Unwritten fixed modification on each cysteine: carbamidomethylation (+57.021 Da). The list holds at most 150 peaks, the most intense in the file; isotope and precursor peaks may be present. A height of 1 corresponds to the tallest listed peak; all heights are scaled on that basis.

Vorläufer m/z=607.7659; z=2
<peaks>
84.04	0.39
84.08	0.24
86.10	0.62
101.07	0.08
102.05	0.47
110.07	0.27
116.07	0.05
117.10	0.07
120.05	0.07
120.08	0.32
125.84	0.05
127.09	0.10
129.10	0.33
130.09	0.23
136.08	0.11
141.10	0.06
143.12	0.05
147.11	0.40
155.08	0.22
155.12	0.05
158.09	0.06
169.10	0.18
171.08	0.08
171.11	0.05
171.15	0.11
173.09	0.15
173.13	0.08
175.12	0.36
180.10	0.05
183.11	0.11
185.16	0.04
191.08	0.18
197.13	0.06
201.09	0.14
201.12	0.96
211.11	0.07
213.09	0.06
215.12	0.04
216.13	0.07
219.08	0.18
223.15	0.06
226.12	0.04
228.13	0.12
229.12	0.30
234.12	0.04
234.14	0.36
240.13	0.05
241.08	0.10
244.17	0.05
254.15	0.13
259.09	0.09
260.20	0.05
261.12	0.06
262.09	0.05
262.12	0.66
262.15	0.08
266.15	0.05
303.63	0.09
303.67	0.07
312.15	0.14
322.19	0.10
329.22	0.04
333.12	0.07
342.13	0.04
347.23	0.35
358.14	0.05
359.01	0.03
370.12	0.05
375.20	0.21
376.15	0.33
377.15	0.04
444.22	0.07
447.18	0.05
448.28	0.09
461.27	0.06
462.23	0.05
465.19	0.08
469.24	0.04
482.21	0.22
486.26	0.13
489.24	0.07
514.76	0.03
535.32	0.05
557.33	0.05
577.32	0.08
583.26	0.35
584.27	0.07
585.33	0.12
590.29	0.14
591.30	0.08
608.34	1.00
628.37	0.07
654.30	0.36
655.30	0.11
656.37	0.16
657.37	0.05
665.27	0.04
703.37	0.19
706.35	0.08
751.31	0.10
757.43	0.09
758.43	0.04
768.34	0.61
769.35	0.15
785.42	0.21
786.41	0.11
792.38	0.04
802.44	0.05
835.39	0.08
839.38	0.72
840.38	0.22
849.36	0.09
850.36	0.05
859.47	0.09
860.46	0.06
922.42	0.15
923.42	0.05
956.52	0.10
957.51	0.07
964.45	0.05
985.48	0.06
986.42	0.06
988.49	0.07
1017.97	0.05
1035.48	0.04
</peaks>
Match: DLM(+15.99)ANATCFR - 99%
Modified residues: oxidation on M3
Monoisotopic mass: 1213.5220 Da
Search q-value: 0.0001
From protein: Isoform A of Protein SON (SON, P18583-2)
Taxon: Homo sapiens
Measured neutral mass: 1213.517 Da
Order taken from the database: D1-L2
Matched peaks:
y1 175.12
y2 322.19
y3 482.21
y4 583.26
y5 654.30
y6 768.34
y7 839.38
y8 986.42
b2 229.12
b3 376.15
b4 447.18
y1-NH3 158.09
y3-NH3 465.19
y6-NH3 751.31
y8-CH4SO 922.42
b2-H2O 211.11
b3-CH4SO 312.15
b3-H2O 358.14
a2 201.12
int(M(+15.99)AN) 333.12
immonium L/I 86.10
immonium F 120.08
b3 13C 377.15
y4 13C 584.27
y5 13C 655.30
y6 13C 769.35
y7 13C 840.38
y8-CH4SO 13C 923.42

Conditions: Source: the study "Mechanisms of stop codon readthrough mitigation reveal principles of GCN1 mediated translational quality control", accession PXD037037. The study's record names Caenorhabditis elegans and Homo sapiens. Protease used: trypsin. Recorded with HCD fragmentation (instrument: Q Exactive HF).